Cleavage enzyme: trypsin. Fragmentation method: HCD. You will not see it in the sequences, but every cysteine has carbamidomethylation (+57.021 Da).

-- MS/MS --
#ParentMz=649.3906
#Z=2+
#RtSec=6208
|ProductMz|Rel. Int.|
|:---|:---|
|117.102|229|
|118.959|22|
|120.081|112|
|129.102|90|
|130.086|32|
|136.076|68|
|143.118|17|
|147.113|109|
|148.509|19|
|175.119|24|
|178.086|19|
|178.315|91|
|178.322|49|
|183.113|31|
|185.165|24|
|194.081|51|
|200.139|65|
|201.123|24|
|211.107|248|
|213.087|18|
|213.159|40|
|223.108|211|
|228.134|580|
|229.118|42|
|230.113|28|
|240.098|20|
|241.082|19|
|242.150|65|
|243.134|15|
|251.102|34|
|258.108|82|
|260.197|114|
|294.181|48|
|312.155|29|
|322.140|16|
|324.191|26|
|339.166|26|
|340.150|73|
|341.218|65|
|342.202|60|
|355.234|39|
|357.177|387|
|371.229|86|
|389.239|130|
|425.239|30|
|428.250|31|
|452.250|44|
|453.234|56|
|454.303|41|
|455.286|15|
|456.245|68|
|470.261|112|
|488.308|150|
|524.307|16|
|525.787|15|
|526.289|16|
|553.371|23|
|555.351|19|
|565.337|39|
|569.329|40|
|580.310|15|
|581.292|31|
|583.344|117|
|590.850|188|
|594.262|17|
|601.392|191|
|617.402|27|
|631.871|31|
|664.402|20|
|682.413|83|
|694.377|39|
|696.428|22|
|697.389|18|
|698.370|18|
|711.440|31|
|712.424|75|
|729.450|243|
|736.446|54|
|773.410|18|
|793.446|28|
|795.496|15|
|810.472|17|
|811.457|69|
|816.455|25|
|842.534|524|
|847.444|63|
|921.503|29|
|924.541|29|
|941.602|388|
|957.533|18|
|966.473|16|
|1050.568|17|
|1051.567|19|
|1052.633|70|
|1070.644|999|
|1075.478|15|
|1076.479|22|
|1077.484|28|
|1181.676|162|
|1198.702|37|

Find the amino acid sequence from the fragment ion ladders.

Precursor neutral mass is 1296.767 Da (m/z 649.3906, charge state 2+).

y-ion series, C-terminus onward, starting at 19.018 (water plus a proton):
y1 147.113: +128.095 = K
y2 260.197: +113.084 = L/I
y3 389.239: +129.042 = E
y4 488.308: +99.069 = V
y5 601.392: +113.084 = L/I
y6 729.450: +128.058 = Q
y7 842.534: +113.084 = L/I
y8 941.602: +99.068 = V
y9 1070.644: +129.042 = E
y10 1198.702: +128.058 = Q
From the final y ion to the full peptide (MH+): 99.07 = V

b series, read from the N-terminus, starting from a proton (1.007):
b2 228.134: +227.127 = a gap that could be A + R, or L/I + N, or Q + V
b3 357.177: +129.043 = E
b4 456.245: +99.068 = V
b5 569.329: +113.084 = L/I
b6 697.389: +128.060 = Q
b7 810.472: +113.083 = L/I

Peptide: VQEVLQLVELK | calculated mass: 1296.765 Da. The ladders do not distinguish L from I.

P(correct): 99%
Matched peaks:
| m/z | ion |
|---|---|
| 129.10 | y1-H2O |
| 130.09 | y1-NH3 |
| 147.11 | y1 |
| 185.17 | int. VL-CO |
| 200.14 | a2 |
| 201.12 | int. EV-CO |
| 211.11 | b2-NH3 |
| 213.16 | int. VL |
| 228.13 | b2 |
| 229.12 | int. EV |
| 230.11 | int. QE-CO |
| 240.10 | int. QE-H2O |
| 242.15 | int. LQ |
| 243.13 | int. EL |
| 258.11 | int. QE |
| 260.20 | y2 |
| 324.19 | int. EVL-H2O |
| 339.17 | b3-H2O |
| 340.15 | b3-NH3 |
| 341.22 | int. VLQ |
| 342.20 | int. EVL |
| 355.23 | int. LQL |
| 357.18 | b3 |
| 371.23 | y3-H2O |
| 389.24 | y3 |
| 428.25 | a4 |
| 454.30 | int. VLQL |
| 455.29 | int. LVEL |
| 456.25 | b4 |
| 470.26 | int. QEVL |
| 488.31 | y4 |
| 569.33 | b5 |
| 590.85 | y10-H2O++ |
| 601.39 | y5 |
| 697.39 | b6 |
| 711.44 | y6-H2O |
| 712.42 | y6-NH3 |
| 729.45 | y6 |
| 793.45 | b7-NH3 |
| 810.47 | b7 |
| 842.53 | y7 |
| 941.60 | y8 |
| 1052.63 | y9-H2O |
| 1070.64 | y9 |
| 1181.68 | y10-NH3 |
| 1198.70 | y10 |